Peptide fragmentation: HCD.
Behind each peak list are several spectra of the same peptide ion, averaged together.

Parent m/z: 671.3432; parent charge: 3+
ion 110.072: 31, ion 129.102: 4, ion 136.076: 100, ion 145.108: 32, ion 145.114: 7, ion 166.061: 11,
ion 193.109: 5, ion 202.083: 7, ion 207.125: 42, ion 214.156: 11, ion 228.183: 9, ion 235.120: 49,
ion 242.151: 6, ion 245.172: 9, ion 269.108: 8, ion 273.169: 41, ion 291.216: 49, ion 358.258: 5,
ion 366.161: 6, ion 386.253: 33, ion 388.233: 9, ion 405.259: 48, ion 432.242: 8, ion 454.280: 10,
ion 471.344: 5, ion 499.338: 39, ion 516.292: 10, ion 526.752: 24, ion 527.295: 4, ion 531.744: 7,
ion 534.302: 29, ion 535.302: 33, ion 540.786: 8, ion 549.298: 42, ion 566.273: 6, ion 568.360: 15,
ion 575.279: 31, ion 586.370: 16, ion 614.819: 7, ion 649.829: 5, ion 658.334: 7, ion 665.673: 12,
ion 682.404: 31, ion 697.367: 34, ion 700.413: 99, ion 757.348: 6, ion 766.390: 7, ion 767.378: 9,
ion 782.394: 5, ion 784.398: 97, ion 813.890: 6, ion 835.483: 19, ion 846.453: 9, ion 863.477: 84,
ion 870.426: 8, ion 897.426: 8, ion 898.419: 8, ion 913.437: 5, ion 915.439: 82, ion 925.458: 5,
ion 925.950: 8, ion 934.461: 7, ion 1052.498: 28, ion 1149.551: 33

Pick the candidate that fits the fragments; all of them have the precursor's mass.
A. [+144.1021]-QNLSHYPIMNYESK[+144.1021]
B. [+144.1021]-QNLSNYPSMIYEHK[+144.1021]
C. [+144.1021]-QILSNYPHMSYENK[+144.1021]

Candidate C. Per candidate, the matched b and y ions number 7 for A, 3 for B and 22 for C.

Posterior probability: 99%
Identified fragments:
110.072 → immonium H
136.076 → immonium Y
145.108 → cleaved tag
202.083 → SN internal
207.125 → PH-CO internal
235.120 → PH internal
245.172 → a1+
269.108 → HM internal
273.169 → b1+
291.216 → y1+
358.258 → a2+
366.161 → PHM internal
386.253 → b2+
388.233 → y2-NH3+
405.259 → y2+
471.344 → a3+
499.338 → b3+
516.292 → y3-H2O+
526.752 → y7++
534.302 → y3+
540.786 → b8-NH3++
549.298 → b8++
566.273 → y8-H2O++
568.360 → b4-H2O+
575.279 → y8++
586.370 → b4+
614.819 → b9++
658.334 → b10++
665.673 → p-NH3+++
682.404 → b5-H2O+
697.367 → y4+
700.413 → b5+
757.348 → y11++
766.390 → y5-H2O+
767.378 → y5-NH3+
784.398 → y5+
813.890 → y12++
835.483 → a6+
846.453 → b6-NH3+
863.477 → b6+
870.426 → y13++
897.426 → y6-H2O+
898.419 → y6-NH3+
915.439 → y6+
1052.498 → y7+
1149.551 → y8+